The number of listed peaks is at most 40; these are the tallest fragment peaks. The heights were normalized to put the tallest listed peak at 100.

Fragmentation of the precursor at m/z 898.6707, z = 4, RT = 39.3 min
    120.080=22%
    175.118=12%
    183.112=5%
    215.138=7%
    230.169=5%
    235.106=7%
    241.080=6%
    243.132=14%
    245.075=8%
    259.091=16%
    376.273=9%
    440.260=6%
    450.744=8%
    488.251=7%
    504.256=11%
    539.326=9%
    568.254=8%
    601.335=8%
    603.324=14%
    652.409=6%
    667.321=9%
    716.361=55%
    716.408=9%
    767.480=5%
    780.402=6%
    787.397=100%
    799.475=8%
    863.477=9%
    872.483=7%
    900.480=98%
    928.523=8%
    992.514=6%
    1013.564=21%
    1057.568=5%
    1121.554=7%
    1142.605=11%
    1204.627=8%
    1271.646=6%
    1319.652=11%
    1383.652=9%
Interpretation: (tmt)-EELDAIIEEVDEDGSGTIDFEEFLVM(ox)M(ox)VR
Posterior probability: 90%
Modifications: a TMT 6/10/11-plex tag on the N-terminus, oxidation on M26 and oxidation on M27; Formula: C152[13C]4H244N33[15N]O58S2; Theoretical neutral mass: 3590.6735 Da; Precursor error: -5.5 ppm; Intensity explained: 84%; Cleavages seen: 12 of 28; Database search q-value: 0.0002
Fragment ions:
120.080,imm(F)
175.118,y1
215.138,internal TI
230.169,intact tag
241.080,internal EE-18
243.132,internal EL
245.075,internal DE
259.091,internal EE
488.251,b2
504.256,y4-64
568.254,y4
601.335,b3
603.324,y5-64
667.321,y5
716.361,b4
716.408,y6-64
780.402,y6
787.397,b5
863.477,y7-64
872.483,a6
900.480,b6
992.514,y8-64
1013.564,b7
1121.554,y9-64
1142.605,b8
1271.646,b9
1383.652,y11-64

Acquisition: Cleavage enzyme: trypsin. Precursors were fragmented using HCD.